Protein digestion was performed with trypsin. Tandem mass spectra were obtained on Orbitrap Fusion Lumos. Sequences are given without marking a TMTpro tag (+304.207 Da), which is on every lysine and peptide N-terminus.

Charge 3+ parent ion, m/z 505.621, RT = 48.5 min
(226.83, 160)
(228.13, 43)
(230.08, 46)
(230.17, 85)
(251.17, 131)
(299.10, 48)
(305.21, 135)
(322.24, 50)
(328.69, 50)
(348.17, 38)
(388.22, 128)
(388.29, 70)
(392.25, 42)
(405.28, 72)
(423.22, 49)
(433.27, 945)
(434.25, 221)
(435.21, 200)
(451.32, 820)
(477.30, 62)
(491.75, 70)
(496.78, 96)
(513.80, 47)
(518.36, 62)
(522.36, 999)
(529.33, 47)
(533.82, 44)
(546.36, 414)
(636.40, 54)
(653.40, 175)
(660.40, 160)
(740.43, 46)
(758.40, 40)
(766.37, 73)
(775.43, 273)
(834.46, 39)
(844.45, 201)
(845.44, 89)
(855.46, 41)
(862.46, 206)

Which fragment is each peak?
228.13  int. IN
230.08  int. ND
305.21  intact tag
405.28  a1
433.27  b1
451.32  y1
518.36  a2
522.36  y2
529.33  b2-17
546.36  b2
653.40  y3
660.40  b3
740.43  y4
758.40  b4-17
775.43  b4
834.46  a5
844.45  b5-18
855.46  y5
862.46  b5

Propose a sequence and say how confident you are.
QINDSMAK
Estimated confidence: confident
Alternative assignments: n/a

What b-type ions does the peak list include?
b1, b2, b3, b4 and b5.

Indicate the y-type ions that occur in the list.
y1, y2, y3, y4 and y5.

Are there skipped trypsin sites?
Missed sites: 0.

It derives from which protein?
Flagellin (fliC5, Q6H8R3), residues 24 to 31 (shared; other genes: 1).